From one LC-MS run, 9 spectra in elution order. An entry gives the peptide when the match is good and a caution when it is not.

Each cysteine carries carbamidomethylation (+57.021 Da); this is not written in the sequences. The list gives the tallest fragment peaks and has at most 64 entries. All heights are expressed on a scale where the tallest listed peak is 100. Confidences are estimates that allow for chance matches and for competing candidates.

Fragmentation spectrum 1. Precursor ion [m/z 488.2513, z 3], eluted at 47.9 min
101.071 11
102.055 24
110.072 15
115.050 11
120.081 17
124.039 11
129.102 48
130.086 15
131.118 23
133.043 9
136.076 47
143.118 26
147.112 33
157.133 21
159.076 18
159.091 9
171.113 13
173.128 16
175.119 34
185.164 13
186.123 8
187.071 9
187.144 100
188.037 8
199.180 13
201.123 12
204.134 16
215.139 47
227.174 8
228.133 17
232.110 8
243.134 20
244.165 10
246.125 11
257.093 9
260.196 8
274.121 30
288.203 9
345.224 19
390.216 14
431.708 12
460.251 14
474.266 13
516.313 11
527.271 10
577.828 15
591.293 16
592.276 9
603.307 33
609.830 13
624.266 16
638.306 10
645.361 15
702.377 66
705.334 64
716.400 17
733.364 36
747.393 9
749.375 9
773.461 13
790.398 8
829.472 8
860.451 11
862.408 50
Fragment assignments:
175.119 → y1
288.203 → y2
516.313 → y4
645.361 → y5
716.400 → y6
829.472 → y7
609.830 → y11^2
115.050 → b2
577.828 → y11-64^2
102.055 → imm. E
Best candidate: GGEGGM[+15.9949]KLAEEVIR via the M+1 peak (probable)

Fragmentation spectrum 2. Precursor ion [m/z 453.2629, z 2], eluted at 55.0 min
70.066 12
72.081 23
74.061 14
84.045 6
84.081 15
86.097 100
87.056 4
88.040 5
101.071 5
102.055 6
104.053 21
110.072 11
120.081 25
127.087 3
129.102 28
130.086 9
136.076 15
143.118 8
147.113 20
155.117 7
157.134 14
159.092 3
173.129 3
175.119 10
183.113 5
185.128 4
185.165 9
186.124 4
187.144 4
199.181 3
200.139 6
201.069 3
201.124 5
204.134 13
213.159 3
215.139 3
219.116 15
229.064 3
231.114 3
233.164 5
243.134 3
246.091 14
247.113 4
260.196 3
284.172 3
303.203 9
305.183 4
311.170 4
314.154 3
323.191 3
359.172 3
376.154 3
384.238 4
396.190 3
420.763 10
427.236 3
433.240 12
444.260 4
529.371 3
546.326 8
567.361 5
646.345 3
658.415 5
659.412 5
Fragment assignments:
147.113 → y1
204.134 → y2
303.203 → y3
529.371 → y5
658.415 → y6
247.113 → b2
376.154 → b3
129.102 → y1-18
130.086 → y1-17
186.124 → y2-18
183.113 → b2-64
219.116 → a2
420.763 → parent-64^2
72.081 → imm. V
84.045 → imm. E-18
84.081 → imm. K-17
86.097 → imm. L/I
102.055 → imm. E
104.053 → imm. M
659.412 → y6 M+1
Best candidate: M[+15.9949]VELIVGK via the M+1 peak (likely)

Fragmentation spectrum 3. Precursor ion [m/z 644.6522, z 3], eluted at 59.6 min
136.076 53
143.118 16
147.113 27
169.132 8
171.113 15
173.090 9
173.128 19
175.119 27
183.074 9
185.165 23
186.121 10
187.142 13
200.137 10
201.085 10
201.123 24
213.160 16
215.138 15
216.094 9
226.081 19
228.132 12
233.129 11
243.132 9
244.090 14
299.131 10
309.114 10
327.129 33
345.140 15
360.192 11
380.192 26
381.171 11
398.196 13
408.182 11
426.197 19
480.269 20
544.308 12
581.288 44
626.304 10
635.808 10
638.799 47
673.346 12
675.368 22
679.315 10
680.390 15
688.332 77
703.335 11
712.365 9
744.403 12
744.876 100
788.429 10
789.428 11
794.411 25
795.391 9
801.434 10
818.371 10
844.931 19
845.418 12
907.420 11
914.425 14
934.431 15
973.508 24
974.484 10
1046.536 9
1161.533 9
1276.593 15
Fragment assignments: no ion series assigned
Best candidate: not identified

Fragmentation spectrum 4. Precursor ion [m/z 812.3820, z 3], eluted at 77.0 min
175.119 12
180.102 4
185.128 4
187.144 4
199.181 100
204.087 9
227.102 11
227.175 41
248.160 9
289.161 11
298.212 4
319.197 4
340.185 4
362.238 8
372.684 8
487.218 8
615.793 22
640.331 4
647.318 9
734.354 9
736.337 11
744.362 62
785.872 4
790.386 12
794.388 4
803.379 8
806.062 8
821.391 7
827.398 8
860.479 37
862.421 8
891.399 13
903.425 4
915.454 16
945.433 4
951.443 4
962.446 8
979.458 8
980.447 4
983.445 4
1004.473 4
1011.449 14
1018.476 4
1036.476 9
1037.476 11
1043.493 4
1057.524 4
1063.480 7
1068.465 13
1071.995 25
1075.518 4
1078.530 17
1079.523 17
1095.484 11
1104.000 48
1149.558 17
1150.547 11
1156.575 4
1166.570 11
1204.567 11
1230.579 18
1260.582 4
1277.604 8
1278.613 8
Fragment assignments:
175.119 → y1
289.161 → y2
744.362 → y7
372.684 → y7^2
891.399 → y8
1004.473 → y9
1230.579 → y11
615.793 → y11^2
962.446 → b8
1075.518 → b9
1204.567 → b10
827.398 → y8-64
1057.524 → b9-18
340.185 → int LEP
487.218 → int PEIM[+15.9949]
Best candidate: VCKDMNLTLEPEIM[+15.9949]PAATDNR via the M+1 peak (probable)

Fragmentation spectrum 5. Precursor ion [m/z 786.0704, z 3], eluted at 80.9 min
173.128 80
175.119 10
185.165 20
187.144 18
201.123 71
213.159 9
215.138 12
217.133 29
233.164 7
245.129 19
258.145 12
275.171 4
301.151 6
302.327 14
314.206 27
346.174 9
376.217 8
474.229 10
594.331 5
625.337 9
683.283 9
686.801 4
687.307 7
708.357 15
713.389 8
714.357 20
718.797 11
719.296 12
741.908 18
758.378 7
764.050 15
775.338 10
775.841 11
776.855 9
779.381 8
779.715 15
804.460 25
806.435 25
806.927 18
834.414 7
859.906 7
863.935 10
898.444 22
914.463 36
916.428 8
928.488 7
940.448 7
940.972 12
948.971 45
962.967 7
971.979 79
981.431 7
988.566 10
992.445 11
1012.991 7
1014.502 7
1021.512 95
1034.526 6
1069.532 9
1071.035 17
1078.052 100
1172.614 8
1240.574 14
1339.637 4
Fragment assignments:
940.448 → y8
1240.574 → y11
1339.637 → y12
834.414 → y15^2
898.444 → y17^2
948.971 → y18^2
1071.035 → y20^2
714.357 → y20^3
215.138 → b2
1172.614 → b12
187.144 → a2
779.715 → parent-18^3
Best candidate: LTPFTGASLQVGDKNSSNDYIK via the M+1 peak (probable)

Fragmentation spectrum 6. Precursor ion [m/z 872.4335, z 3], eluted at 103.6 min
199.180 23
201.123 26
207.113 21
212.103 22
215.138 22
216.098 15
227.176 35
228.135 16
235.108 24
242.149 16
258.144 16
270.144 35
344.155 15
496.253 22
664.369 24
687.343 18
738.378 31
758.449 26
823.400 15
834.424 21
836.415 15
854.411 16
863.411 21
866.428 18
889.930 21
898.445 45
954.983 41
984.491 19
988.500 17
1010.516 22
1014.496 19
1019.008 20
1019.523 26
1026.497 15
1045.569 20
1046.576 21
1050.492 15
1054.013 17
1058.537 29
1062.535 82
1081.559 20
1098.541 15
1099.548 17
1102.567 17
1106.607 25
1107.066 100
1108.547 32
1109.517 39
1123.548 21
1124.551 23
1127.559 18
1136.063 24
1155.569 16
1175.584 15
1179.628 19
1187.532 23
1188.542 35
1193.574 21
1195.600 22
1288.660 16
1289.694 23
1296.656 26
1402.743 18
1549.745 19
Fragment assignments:
496.253 → y4
1081.559 → y9
1195.600 → y10
1296.656 → y11
834.424 → y14^2
898.445 → y15^2
954.983 → y16^2
1019.008 → y17^2
1062.535 → y18^2
1136.063 → y19^2
344.155 → b4
889.930 → y15-17^2
1010.516 → y17-17^2
1054.013 → y18-17^2
1127.559 → y19-17^2
212.103 → b3-18
1187.532 → b11-18
866.428 → parent-17^3
1188.542 → b11-18 M+1
Best candidate: ASANFSQLQEELTNTENKIAYSR via the M+1 peak (probable)

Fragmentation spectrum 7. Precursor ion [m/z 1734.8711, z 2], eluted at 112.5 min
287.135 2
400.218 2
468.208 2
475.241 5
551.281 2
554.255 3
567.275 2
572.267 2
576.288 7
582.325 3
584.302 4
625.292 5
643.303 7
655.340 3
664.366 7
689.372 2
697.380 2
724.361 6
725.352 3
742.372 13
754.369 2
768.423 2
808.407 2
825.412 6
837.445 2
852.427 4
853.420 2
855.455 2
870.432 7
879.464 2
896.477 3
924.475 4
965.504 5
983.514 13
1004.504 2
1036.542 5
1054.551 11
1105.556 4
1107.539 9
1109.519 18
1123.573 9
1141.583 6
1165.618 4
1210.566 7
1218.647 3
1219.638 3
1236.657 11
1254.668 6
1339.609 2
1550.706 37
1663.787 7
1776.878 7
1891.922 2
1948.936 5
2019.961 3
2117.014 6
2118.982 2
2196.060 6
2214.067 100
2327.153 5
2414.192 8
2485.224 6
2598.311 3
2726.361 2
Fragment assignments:
475.241 → y4
576.288 → y5
689.372 → y6
1109.519 → y9
1210.566 → y10
1339.609 → y11
1550.706 → y13
1663.787 → y14
1776.878 → y15
1948.936 → y17
2019.961 → y18
2117.014 → y19
2214.067 → y20
1107.539 → y20^2
2327.153 → y21
2414.192 → y22
2485.224 → y23
2598.311 → y24
2726.361 → y25
287.135 → b3
400.218 → b4
572.267 → b6
643.303 → b7
742.372 → b8
870.432 → b9
983.514 → b10
1054.551 → b11
1141.583 → b12
1254.668 → b13
2196.060 → y20-18
554.255 → b6-18
625.292 → b7-18
724.361 → b8-18
725.352 → b8-17
965.504 → b10-18
1036.542 → b11-18
1123.573 → b12-18
1236.657 → b13-18
551.281 → int PPAGDI
Best candidate: SAQLGDAVQLASLPPAGDILPNETPCYITGWGR via the M+1 peak (confident)

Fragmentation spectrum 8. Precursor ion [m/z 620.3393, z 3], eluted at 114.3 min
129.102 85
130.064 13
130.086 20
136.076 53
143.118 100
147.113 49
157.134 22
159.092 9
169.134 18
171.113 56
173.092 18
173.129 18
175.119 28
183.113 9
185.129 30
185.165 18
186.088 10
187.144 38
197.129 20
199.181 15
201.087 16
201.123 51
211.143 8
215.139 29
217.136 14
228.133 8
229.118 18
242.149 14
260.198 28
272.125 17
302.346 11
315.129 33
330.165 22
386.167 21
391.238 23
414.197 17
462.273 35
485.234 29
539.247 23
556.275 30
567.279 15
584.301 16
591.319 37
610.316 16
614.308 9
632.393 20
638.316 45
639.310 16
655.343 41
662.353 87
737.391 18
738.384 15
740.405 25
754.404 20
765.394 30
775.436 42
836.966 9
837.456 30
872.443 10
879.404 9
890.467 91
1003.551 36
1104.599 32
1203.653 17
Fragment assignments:
147.113 → y1
260.198 → y2
391.238 → y3
462.273 → y4
591.319 → y5
662.353 → y6
775.436 → y7
890.467 → y8
1003.551 → y9
1104.599 → y10
1203.653 → y11
171.113 → b2
242.149 → b3
485.234 → b5
556.275 → b6
655.343 → b7
754.404 → b8
129.102 → y1-18
130.086 → y1-17
872.443 → y8-18
539.247 → b6-17
638.316 → b7-17
737.391 → b8-17
837.456 → b9-18
143.118 → a2
157.134 → int LA-28
173.092 → int EA-28
173.129 → int VT-28
183.113 → int VT-18
185.129 → int LA
186.088 → int AN
187.144 → int TL-28
197.129 → int TL-18
201.087 → int EA
201.123 → int VT
215.139 → int TL
229.118 → int LD
272.125 → int AEA
315.129 → int ANE
330.165 → int TLD
386.167 → int ANEA
414.197 → int VANE
Best candidate: AVANEAVVTLDLAEAMLK via the M+1 peak (confident)

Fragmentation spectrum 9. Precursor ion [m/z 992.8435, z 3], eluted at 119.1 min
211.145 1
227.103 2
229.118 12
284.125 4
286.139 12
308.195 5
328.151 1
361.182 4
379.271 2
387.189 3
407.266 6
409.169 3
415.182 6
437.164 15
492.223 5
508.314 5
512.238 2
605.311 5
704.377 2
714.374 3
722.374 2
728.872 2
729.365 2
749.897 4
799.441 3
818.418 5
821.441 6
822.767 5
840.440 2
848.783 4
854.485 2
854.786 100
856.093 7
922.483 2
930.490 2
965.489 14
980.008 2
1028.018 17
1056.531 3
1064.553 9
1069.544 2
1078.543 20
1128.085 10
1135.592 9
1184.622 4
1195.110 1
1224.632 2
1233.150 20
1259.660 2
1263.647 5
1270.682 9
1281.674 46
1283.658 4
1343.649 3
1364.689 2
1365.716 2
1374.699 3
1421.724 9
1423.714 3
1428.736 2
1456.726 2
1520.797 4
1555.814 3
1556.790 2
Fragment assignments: no ion series assigned
Best candidate: no confident match

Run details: Enzymatic digestion was performed using trypsin.